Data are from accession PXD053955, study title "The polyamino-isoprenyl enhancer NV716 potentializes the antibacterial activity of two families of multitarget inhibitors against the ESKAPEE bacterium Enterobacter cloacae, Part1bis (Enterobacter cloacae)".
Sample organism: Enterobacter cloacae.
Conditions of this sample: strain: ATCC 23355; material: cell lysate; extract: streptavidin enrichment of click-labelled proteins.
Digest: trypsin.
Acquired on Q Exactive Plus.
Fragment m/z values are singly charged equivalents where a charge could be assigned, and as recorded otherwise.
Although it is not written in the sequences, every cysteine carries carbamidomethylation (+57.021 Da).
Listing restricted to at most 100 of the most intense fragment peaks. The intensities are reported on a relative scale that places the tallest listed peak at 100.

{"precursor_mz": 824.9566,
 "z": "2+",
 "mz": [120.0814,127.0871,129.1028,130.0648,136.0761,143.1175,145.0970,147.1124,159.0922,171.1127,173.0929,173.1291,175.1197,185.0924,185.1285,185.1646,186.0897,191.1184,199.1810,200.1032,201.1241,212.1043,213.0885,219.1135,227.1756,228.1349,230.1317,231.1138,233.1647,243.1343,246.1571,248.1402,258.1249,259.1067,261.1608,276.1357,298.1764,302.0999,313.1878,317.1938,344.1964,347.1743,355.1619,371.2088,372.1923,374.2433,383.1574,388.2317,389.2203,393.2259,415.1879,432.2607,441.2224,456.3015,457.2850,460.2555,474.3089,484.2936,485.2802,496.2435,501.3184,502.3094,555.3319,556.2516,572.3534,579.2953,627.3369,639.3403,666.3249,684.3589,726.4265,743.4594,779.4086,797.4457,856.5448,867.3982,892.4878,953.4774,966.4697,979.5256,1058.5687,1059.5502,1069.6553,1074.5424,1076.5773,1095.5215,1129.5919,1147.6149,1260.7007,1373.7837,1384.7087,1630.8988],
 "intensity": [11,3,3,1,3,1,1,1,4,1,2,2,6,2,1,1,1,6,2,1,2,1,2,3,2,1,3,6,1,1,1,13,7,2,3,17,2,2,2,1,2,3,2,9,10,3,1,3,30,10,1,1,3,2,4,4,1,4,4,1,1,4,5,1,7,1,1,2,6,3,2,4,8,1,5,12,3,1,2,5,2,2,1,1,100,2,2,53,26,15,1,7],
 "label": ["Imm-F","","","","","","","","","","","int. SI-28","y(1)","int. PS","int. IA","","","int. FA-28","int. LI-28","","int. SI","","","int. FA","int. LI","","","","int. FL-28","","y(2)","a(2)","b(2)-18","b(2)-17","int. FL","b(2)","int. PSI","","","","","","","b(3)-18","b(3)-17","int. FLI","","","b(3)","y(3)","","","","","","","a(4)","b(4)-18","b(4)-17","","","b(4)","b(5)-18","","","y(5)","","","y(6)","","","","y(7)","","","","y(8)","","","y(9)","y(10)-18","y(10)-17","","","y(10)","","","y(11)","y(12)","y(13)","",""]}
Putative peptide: QFLIAPSILSADFAR
Confidence: 99%
Modifications: none
Elemental formula: C77H121N19O21
Monoisotopic mass: 1647.8984 Da
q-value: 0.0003
Protein's organism: Enterobacter cloacae
Neutral mass: 1647.899 Da
Order not fixed by the main ion series: Q1-F2, A11-D12